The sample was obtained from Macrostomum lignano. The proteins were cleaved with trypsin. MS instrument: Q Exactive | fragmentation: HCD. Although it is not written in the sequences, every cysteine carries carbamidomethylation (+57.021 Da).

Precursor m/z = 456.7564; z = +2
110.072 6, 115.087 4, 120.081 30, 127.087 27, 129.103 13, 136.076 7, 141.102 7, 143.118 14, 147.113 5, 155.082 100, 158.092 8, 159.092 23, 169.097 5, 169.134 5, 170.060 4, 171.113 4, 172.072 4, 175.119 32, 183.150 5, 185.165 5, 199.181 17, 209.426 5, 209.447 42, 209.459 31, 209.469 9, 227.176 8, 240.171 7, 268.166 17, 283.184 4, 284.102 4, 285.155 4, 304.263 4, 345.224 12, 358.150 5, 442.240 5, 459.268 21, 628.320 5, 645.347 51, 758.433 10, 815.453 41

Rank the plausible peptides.
PGIWNGLR (99%)

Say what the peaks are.
ion	m/z
a2	127.087
int GI-CO	143.118
b2	155.082
y1-NH3	158.092
Imm-W	159.092
int GI	171.113
int NG	172.072
y1	175.119
a3	240.171
b3	268.166
int NGL	285.155
y3	345.224
int WNG	358.150
y4-NH3	442.240
y4	459.268
y5-NH3	628.320
y5	645.347
y6	758.433
y7	815.453

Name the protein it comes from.
Vitellogenin domain-containing protein (A0A1I8JCU4), residues 233 to 240; the same sequence is also encoded elsewhere (other genes: 2).